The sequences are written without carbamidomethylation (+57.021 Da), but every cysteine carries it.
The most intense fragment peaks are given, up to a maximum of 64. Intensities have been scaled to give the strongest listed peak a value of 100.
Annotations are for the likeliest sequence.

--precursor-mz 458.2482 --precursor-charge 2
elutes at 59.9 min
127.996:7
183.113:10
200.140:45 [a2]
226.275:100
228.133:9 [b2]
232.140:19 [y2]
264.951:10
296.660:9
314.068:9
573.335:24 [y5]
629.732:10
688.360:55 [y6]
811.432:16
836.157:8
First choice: NLDELVGR
Reliability: 90%
Mods: none
Molecular formula: C38H66N12O14
Calculated mass: 914.4821 Da
Precursor mass error: -0.3 ppm
Intensity explained: 46%
Protein match: glutamate synthase (NADH) (CHLRE_13g592200v5, A0A2K3D151)
Residues: 1297-1304
Taxon: Chlamydomonas reinhardtii
Precursor neutral mass: 914.482 Da

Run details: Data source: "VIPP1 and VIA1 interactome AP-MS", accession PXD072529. The study's record names Synechocystis sp. PCC 6803 and Chlamydomonas reinhardtii. Conditions of this sample: extract: co-immunoprecipitation eluate, in-gel trypsin digest. Protein digestion was performed with trypsin. The fragmentation method was HCD.